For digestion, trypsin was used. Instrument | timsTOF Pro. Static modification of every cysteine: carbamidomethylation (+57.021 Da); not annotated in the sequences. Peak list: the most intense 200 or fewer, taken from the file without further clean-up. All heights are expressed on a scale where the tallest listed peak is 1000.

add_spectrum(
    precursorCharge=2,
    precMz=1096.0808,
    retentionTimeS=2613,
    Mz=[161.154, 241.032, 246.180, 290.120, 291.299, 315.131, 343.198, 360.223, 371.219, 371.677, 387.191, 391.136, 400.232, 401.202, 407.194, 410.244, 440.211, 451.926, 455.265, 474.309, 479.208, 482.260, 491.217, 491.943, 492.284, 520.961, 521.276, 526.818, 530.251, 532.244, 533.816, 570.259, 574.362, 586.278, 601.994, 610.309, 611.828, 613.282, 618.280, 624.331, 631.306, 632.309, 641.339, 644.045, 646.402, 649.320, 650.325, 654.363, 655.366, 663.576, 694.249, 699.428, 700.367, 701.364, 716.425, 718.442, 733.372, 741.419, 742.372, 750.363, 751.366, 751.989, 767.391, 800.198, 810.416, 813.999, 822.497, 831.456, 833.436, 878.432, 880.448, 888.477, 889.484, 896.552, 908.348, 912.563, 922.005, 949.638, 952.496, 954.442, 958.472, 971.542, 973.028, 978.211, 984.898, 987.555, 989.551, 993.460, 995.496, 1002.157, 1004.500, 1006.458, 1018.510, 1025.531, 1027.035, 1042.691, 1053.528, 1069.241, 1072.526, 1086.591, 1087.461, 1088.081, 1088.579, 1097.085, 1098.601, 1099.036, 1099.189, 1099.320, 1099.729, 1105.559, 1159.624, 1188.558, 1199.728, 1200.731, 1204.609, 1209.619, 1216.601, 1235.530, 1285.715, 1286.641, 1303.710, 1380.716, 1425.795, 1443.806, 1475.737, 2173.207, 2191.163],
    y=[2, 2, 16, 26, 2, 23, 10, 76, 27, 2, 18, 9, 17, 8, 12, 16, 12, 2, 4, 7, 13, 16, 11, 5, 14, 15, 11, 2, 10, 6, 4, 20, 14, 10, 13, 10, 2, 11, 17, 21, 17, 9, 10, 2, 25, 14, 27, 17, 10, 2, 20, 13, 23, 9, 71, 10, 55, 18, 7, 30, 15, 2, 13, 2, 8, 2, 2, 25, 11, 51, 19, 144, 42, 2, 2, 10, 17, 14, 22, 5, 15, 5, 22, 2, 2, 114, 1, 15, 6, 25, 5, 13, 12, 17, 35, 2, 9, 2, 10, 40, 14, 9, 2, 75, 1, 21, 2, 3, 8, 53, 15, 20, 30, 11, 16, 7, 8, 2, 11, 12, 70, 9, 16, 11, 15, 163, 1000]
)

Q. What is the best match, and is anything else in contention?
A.
#1 SYVGLETQNIVVGDAATINVK (prob. 0.99)

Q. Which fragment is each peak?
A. 246.180 is y2, 315.131 is int(GDAA), 343.198 is y3-NH3, 360.223 is y3, 401.202 is int(GLET), 407.194 is b4, 574.362 is y5, 631.306 is b6-H2O, 632.309 is b6-H2O iso1, 649.320 is b6, 716.425 is y7, 750.363 is b7, 751.366 is b7 iso1, 831.456 is y8, 878.432 is b8, 888.477 is y9, 889.484 is y9 iso1, 987.555 is y10, 1105.559 is b10, 1204.609 is b11, 1286.641 is b12-NH3, 1303.710 is b12, 1475.737 is b14, 2191.163 is precursor

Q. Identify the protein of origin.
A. SusC/RagA family TonB-linked outer membrane protein (BKM63_21970, A0A1J7BLH6), residues 71 to 91 (other genes whose proteins hold it: 1).

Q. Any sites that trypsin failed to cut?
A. None.